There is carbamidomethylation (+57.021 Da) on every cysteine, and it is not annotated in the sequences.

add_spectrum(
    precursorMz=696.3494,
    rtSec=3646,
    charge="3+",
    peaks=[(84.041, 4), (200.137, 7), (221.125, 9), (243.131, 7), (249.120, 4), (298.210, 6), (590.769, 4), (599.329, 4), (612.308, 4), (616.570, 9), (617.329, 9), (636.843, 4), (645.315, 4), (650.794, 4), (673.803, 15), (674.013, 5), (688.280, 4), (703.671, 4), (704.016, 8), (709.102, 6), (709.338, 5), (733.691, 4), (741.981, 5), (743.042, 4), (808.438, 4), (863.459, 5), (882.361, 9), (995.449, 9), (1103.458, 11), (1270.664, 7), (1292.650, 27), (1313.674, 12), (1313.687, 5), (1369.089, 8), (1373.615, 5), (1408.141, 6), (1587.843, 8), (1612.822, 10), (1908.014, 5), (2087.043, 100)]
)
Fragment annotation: 863.459: y15++ | 1313.674: y11 | 1612.822: y14 | 2087.043: prec
First choice: MTEIGEIPEEWEAKPLSK [possible, 60%]
Precursor neutral mass: 2086.026 Da

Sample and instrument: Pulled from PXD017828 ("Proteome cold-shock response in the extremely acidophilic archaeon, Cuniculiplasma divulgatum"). Source species: Cuniculiplasma divulgatum. Sample conditions: strain: S5 (JCM 30642T); material: cells; medium: modified DSMZ medium 88. Cleavage enzyme: trypsin.